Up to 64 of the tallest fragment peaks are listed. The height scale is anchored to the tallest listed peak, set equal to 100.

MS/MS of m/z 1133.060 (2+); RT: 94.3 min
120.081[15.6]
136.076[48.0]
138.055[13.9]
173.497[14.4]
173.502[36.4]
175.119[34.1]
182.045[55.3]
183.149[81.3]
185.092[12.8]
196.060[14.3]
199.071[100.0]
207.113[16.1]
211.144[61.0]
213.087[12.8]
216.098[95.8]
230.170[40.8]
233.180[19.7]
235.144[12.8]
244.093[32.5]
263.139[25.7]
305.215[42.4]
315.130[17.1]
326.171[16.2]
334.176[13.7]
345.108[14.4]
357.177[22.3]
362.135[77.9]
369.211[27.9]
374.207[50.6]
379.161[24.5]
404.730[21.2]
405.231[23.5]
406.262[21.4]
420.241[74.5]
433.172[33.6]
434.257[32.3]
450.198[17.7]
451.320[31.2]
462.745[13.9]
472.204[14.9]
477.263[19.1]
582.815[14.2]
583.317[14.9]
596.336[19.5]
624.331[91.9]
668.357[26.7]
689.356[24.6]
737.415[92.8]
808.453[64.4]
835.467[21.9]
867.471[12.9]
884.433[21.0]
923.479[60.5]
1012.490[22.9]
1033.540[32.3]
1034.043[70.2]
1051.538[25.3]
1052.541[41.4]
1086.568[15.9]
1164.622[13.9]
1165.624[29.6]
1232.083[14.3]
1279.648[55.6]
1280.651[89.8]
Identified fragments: b1 = 420.24 | b2 = 477.26 | b3 = 624.33 | b4 = 737.42 | b5 = 808.45 | b6 = 923.48 | b7 = 1051.54 | b8 = 1164.62 | b9 = 1279.65 | y2-64 = 216.10 | y3-64 = 379.16 | y4-64 = 450.20 | a3 = 596.34 | ADQ internal = 315.13 | LDP internal = 326.17 | YVA internal = 334.18 | DQL internal = 357.18 | PIY internal = 374.21 | DQLD internal = 472.20 | F immonium = 120.08 | Y immonium = 136.08 | whole tag = 305.22
Proposed peptide: (+304.21)-DGFLADQLDPIYVAYNM(+15.99)
Chance of being right: 80%
Not ruled out: (+304.21)-DGFLADQLDP(+15.99)IYVAYNM (15%)
Measured neutral mass: 2264.105 Da

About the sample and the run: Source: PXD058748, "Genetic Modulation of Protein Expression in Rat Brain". Species: Rattus norvegicus. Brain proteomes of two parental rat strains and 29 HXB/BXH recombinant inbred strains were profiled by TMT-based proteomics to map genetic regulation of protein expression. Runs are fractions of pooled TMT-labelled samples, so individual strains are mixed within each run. The protease used was trypsin. Fragmentation by HCD; spectra measured on Orbitrap Fusion.